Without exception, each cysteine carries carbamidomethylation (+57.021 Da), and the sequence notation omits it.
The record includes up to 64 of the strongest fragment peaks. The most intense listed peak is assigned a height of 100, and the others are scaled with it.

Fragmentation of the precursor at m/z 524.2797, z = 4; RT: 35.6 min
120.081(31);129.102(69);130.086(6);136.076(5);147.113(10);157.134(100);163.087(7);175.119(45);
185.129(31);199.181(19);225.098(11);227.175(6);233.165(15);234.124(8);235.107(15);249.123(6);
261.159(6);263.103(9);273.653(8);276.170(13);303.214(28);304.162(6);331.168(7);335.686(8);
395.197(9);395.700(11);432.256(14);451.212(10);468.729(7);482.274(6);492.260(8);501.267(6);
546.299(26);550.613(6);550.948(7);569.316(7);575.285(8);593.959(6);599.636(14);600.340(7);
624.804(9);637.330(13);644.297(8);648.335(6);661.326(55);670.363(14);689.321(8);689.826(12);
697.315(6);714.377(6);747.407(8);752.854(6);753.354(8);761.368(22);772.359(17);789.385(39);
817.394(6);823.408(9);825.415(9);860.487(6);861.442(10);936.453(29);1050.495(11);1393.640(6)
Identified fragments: y1 +R = 175.119; y2 +K = 303.214; y3 +E = 432.256; y4 +N = 546.299; y4++ = 273.653; y5 +D = 661.326; y5++ = 331.168; y6 +Q = 789.385; y6++ = 395.197; y7 +F = 936.453; y7++ = 468.729; y8 +N = 1050.495; y9++ +V = 575.285; y11 +ED = 1393.640; y11++ = 697.315; y12++ +K = 761.368; y13++ +K = 825.415; y13+++ = 550.613; y14+++ +F = 599.636; y15+++ +I = 637.330; b2 +AL = 185.129; y5-NH3 = 644.297; y6-NH3 = 772.359; y12-NH3++ = 752.854; b14-NH3++ = 823.408; a2 = 157.134; int(LI-CO) = 199.181; int(LI) = 227.175; int(IF-CO) = 233.165; int(IF) = 261.159; int(FK) = 276.170; int(KKED) = 501.267; imm(F) = 120.081; y13+++ isotope = 550.948; y12-NH3++ isotope = 753.354
Putative IDs: {"ALIFKKEDVNFQDNEKR": 0.99}
Modifications: none | Molecular formula: C93H148N26O29 | Theoretical neutral mass: 2093.0906 Da | Precursor error: -0.4 ppm | Matched intensity: 68% | Backbone bonds with an ion: 14 of 16 | Protein match: Serine/threonine-protein phosphatase 6 regulatory ankyrin repeat subunit A (ANKRD28, O15084) | Position in protein: 26-42 | Taxon: Homo sapiens | Neutral mass: 2093.090 Da | Order not fixed by the main ion series: A1-L2, E7-D8

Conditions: The biological material was derived from Homo sapiens. Conditions of this sample: clinical group: histologically normal; time: fetal; material: ovary; extract: basic reversed-phase peptide fractionation; method: basic reversed-phase fractionation, LTQ Orbitrap Elite; fraction: 24. Digested with trypsin. Fragmentation: HCD.